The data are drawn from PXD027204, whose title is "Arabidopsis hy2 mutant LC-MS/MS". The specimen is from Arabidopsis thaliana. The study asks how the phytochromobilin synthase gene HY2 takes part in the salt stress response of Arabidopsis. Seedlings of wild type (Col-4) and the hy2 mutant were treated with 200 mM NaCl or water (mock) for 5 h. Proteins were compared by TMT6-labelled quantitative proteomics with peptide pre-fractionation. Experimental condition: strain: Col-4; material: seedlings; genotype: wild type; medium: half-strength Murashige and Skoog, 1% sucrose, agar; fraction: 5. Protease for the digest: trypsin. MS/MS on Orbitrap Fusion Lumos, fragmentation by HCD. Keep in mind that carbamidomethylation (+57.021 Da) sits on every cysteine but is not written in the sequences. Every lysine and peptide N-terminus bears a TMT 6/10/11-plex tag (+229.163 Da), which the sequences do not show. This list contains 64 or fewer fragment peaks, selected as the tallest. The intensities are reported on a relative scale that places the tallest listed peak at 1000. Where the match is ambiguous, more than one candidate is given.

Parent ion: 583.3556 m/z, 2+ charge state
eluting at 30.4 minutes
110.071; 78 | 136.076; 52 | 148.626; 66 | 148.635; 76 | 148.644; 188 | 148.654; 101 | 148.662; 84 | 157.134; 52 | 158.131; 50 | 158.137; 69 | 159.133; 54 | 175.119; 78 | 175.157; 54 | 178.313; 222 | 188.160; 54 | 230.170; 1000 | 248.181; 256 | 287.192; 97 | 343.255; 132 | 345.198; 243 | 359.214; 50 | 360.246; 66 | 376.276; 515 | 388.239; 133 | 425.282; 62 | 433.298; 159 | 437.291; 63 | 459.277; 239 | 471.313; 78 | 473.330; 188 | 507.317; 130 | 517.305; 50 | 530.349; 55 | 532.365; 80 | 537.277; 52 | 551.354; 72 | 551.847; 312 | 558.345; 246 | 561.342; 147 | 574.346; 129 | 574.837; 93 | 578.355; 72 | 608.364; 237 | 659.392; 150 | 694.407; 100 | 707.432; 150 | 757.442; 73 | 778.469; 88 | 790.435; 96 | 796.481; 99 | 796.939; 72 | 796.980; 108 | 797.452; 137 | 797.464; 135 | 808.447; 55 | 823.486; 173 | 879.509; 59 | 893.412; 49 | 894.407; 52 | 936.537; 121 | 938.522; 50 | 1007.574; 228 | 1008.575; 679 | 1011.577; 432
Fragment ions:
y1 376.276
y2 507.317
y3 608.364
y4 707.432
y5 778.469
y6 879.509
b1 287.192
b2 388.239
b3 459.277
b4 558.345
b5 659.392
b6 790.435
a2 360.246
a4 530.349
parent-H2O^2 574.346
parent-NH3^2 574.837
tag ion 230.170
Putative peptide: GTAVTMK
Probability correct: 0.99
PTMs: only the fixed ones
Calculated mass: 1164.6942 Da
Measured neutral mass: 1164.697 Da
Order not fixed by the main ion series: none